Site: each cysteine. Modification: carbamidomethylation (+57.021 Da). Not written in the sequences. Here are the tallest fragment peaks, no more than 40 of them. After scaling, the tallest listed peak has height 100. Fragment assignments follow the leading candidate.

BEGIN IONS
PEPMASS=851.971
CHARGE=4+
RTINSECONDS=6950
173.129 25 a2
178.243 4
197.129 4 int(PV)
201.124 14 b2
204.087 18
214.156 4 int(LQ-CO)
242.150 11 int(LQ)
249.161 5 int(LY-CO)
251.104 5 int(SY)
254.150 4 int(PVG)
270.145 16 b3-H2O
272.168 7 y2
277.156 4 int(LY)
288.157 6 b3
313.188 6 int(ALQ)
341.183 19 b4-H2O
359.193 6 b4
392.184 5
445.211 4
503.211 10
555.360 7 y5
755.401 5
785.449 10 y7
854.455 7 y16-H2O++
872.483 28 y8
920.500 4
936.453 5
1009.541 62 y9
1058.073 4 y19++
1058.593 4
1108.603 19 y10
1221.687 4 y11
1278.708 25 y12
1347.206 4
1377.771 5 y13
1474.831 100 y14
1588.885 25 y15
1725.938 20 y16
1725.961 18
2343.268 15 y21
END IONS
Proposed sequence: SLSALQLSYVDLYLIHNPVGLVHSTEAVLPR
Assignment confidence: 99%
PTMs: none; Backbone bonds with an ion: 17 of 30; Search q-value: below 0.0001; Neutral mass: 3403.855 Da

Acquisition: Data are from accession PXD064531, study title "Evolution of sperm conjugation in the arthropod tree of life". Peptides were generated by digestion with trypsin. Instrument: Orbitrap Fusion Lumos.